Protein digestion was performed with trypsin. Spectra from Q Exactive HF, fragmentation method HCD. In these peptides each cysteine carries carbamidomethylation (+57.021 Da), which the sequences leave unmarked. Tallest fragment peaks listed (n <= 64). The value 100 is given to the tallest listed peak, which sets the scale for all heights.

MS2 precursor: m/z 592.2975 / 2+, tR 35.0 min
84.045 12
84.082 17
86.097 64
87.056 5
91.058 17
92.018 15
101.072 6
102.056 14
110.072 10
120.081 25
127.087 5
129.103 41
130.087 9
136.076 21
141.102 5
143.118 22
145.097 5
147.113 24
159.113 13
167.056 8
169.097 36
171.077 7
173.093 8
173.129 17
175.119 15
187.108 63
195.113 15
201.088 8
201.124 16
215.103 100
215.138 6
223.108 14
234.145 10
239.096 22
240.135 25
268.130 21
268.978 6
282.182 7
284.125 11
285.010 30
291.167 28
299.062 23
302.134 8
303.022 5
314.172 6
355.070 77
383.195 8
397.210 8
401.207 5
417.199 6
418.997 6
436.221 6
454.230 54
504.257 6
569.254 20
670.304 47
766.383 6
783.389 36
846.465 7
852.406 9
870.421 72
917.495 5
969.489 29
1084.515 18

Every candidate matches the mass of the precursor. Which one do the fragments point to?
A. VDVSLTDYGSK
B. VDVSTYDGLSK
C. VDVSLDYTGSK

Option A: VDVSLTDYGSK.

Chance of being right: 99%
Fragment assignments: imm K-NH3 = 84.082, imm L/I = 86.097, y1-H2O = 129.103, y1-NH3 = 130.087, imm Y = 136.076, y1 = 147.113, SL-CO internal = 173.129, a2 = 187.108, SL internal = 201.124, b2 = 215.103, LT internal = 215.138, y2 = 234.145, DVS-H2O internal = 284.125, y3 = 291.167, DVS internal = 302.134, b3 = 314.172, b4-H2O = 383.195, b4 = 401.207, SLTD internal = 417.199, y4-H2O = 436.221, y4 = 454.230, y5 = 569.254, y6 = 670.304, y7 = 783.389, y8-H2O = 852.406, y8 = 870.421, y9 = 969.489, y10 = 1084.515